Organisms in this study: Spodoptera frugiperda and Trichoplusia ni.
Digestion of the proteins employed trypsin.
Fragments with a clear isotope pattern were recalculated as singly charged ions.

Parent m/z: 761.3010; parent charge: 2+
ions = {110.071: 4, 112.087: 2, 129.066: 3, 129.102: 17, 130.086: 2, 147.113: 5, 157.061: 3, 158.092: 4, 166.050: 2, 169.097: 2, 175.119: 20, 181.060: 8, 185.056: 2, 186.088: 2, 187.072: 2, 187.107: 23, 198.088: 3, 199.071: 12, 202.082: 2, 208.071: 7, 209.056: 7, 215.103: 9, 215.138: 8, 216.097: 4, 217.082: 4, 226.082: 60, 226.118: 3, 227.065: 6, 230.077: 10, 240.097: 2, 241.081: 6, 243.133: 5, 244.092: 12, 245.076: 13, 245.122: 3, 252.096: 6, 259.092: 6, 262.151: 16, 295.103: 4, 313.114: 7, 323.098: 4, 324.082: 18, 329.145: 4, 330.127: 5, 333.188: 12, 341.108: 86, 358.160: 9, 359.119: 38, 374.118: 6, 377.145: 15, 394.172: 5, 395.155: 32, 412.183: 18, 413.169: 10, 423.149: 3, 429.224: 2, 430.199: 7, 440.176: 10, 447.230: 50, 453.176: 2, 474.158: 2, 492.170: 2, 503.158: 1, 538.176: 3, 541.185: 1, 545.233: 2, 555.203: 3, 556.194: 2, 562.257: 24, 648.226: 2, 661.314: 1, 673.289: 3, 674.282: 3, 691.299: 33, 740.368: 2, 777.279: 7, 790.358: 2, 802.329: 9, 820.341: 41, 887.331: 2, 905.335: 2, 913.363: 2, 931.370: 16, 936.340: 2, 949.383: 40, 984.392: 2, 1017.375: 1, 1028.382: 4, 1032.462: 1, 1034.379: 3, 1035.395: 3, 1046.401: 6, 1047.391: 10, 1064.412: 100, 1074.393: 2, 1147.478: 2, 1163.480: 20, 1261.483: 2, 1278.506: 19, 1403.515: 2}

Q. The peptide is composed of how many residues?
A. 13 amino acid residues.

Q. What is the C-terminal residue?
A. Arginine, symbol R.

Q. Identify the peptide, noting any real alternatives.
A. ENDVDEEEDNASR
Probability: 99%
Alternative assignments: nothing close

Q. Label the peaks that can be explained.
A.
immonium R-NH3 112.087
y1-NH3 158.092
y1 175.119
int(NA) 186.088
int(DV-CO) 187.107
int(ND-CO) 202.082
int(DV) 215.103
a2 216.097
int(DE-CO) 217.082
b2-H2O 226.082
b2-NH3 227.065
int(ND) 230.077
int(EE-H2O) 241.081
b2 244.092
int(DE) 245.076
y2-NH3 245.122
int(EE) 259.092
y2 262.151
int(NDV) 329.145
int(DVD) 330.127
y3 333.188
b3-H2O 341.108
b3 359.119
int(DEE) 374.118
y4-H2O 429.224
b4-H2O 440.176
y4 447.230
int(DEEE) 503.158
y5-NH3 545.233
b5-H2O 555.203
b5-NH3 556.194
y5 562.257
y6-H2O 673.289
y6 691.299
y7-H2O 802.329
y7 820.341
y8-H2O 931.370
y8 949.383
y9-H2O 1046.401
y9-NH3 1047.391
y9 1064.412
y10 1163.480
y11-NH3 1261.483
y11 1278.506

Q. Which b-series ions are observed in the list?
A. b2 and b3.